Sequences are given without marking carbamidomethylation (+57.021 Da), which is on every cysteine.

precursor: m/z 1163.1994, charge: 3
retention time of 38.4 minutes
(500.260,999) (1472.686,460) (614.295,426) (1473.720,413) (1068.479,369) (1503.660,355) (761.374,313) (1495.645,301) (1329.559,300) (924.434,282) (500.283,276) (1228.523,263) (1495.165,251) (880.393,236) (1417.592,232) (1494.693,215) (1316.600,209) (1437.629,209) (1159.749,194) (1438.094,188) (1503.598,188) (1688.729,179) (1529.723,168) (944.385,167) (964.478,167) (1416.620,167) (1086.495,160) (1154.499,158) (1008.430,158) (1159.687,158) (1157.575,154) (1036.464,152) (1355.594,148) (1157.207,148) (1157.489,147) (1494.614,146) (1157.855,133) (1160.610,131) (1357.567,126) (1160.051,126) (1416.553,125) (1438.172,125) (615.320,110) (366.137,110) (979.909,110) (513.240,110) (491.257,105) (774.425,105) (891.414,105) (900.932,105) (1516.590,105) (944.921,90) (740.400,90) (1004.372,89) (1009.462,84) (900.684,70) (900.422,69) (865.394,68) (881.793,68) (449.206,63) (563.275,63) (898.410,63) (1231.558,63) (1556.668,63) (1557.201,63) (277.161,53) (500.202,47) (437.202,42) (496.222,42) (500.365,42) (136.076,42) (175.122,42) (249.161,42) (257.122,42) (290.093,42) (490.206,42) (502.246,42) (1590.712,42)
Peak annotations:
175.122: y1
500.260: y4
614.295: y5
761.374: y6
924.434: y7
1068.479: y9
1228.523: y10
1329.559: y11
1416.620: y12
1503.598: y13
1688.729: y15
880.393: y16^2
979.909: y18^2
1008.430: y19^2
1086.495: y21^2
1357.567: y25^2
1556.668: y29^2
491.257: b4
774.425: b7
1316.600: b11
1472.686: b13
1529.723: b14
900.422: b17^2
1437.629: b27^2
1157.489: y22-H2O^2
891.414: b17-H2O^2
1355.594: b26-NH3^2
249.161: a2
1157.207: parent-H2O^3
257.122: internal GAQ
449.206: internal YVDA
136.076: imm. Y
900.932: b17^2 M+1
Potential peptides:
1) IYVDAVINHMCGVGAQAGQSSTCGSYFNPNNR (almost certain)
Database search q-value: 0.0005
Protein: Alpha-amylase 1 (Amy1, P00687)
Precursor neutral mass: 3486.576 Da

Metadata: Sample source (organism): Mus musculus. Sample conditions: material: urine. The digesting enzyme was trypsin. Acquired on TripleTOF 5600.